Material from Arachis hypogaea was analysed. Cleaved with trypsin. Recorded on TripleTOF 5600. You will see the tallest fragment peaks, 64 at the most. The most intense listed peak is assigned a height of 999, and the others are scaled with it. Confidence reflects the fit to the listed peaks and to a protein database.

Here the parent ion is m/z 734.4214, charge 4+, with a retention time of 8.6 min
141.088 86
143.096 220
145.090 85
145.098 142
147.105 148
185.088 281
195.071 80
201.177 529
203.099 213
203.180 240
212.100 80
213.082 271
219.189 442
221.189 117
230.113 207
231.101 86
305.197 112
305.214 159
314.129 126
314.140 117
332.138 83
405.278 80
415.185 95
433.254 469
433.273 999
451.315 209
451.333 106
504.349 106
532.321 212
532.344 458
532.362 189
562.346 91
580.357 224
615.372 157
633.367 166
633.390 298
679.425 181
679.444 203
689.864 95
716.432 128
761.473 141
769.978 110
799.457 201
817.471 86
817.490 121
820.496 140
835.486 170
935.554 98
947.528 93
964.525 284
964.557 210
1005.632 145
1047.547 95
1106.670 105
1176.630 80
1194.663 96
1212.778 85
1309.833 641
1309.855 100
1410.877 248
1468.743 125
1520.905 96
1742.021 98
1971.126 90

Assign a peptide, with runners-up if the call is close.
1. [+304.2054]-QVTTTETETTQTPTK[+304.2054]VEK[+304.2054] | confident

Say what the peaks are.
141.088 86 ?
143.096 220 ?
145.090 85 ?
145.098 142 ?
147.105 148 ?
185.088 281 ?
195.071 80 ?
201.177 529 ?
203.099 213 ?
203.180 240 ?
212.100 80 ?
213.082 271 ?
219.189 442 ?
221.189 117 ?
230.113 207 int(TQ)
231.101 86 ?
305.197 112 ?
305.214 159 whole tag
314.129 126 ?
314.140 117 ?
332.138 83 ?
405.278 80 a1
415.185 95 ?
433.254 469 ?
433.273 999 b1
451.315 209 y1
451.333 106 ?
504.349 106 a2
532.321 212 ?
532.344 458 b2
532.362 189 ?
562.346 91 y2-H2O
580.357 224 y2
615.372 157 b3-H2O
633.367 166 ?
633.390 298 b3
679.425 181 y3
679.444 203 ?
689.864 95 ?
716.432 128 b4-H2O
761.473 141 y8-NH3^2
769.978 110 y8^2
799.457 201 ?
817.471 86 b5-H2O
817.490 121 ?
820.496 140 y9^2
835.486 170 b5
935.554 98 y11^2
947.528 93 ?
964.525 284 b6
964.557 210 ?
1005.632 145 ?
1047.547 95 b7-H2O
1106.670 105 ?
1176.630 80 ?
1194.663 96 ?
1212.778 85 y5
1309.833 641 y6
1309.855 100 ?
1410.877 248 y7
1468.743 125 ?
1520.905 96 y8-H2O
1742.021 98 ?
1971.126 90 y12

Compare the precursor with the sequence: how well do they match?
Error +8.2 ppm vs. calculated m/z 734.4154.